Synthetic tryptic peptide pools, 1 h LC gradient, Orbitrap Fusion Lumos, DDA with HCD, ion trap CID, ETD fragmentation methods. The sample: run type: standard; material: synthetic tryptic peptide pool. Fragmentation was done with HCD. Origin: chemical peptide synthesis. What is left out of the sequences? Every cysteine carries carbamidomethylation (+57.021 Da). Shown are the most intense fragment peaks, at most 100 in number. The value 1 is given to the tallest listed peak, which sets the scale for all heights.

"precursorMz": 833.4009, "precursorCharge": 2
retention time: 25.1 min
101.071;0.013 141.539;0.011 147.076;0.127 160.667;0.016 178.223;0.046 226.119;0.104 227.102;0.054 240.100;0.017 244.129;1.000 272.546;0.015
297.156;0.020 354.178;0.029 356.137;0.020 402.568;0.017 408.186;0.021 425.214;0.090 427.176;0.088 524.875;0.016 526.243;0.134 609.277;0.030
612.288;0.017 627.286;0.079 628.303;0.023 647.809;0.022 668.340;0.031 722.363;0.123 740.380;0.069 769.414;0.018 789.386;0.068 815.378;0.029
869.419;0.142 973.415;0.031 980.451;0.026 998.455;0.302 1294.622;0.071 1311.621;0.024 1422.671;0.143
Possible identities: {"MSHAVTIEEPQAQPQ": 0.99}
PTMs: none; Calculated mass: 1664.7828 Da; Error: +2.7 ppm; Matched intensity: 89%; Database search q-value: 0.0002; Cleavage: one end was not made by the enzyme
Peak labels: 101.071 is imm. Q, 147.076 is y1, 226.119 is y2-H2O, 227.102 is y2-NH3, 244.129 is y2, 297.156 is internal-PQA, 354.178 is y3-H2O, 356.137 is b3, 425.214 is y4-H2O, 427.176 is b4, 526.243 is b5, 609.277 is b6-H2O, 612.288 is b11++, 627.286 is b6, 647.809 is b12++, 668.340 is y6, 722.363 is b7-H2O, 740.380 is b7, 869.419 is b8, 980.451 is b9-H2O, 998.455 is b9, 1294.622 is b12, 1422.671 is b13